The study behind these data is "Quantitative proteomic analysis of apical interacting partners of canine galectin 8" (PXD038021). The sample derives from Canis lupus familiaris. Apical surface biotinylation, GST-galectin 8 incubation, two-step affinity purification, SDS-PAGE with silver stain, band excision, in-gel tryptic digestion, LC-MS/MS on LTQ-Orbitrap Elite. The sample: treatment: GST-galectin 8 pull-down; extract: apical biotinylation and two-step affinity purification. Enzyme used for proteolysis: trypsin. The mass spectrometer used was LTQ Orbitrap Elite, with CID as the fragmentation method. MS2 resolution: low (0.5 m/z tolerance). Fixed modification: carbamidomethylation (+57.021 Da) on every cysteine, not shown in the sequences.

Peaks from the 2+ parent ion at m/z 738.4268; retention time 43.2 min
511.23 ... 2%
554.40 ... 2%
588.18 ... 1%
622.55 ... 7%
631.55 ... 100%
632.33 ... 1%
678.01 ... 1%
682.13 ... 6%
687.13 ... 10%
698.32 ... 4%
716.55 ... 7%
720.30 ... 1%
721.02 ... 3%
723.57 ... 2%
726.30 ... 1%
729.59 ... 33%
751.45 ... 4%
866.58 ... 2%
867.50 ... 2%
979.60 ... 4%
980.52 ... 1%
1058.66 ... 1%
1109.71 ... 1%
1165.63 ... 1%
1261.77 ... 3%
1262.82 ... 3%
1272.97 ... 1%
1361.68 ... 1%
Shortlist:
#1 ITPGKIDTLGIYGK (confidence 99%)
Modified residues: none
Formula: C68H114N16O20
Calculated mass: 1474.8395 Da
Mass error: -0.3 ppm
Share of listed intensity explained: 77%
Cleavages seen: 5 of 13
Neutral mass: 1474.839 Da
Marked peaks:
554.40 y10++
622.55 y12-H2O++
631.55 y12++
682.13 y13++
729.59 precursor-H2O++
751.45 y7
1109.71 b11
1261.77 y12
1262.82 y12 M+1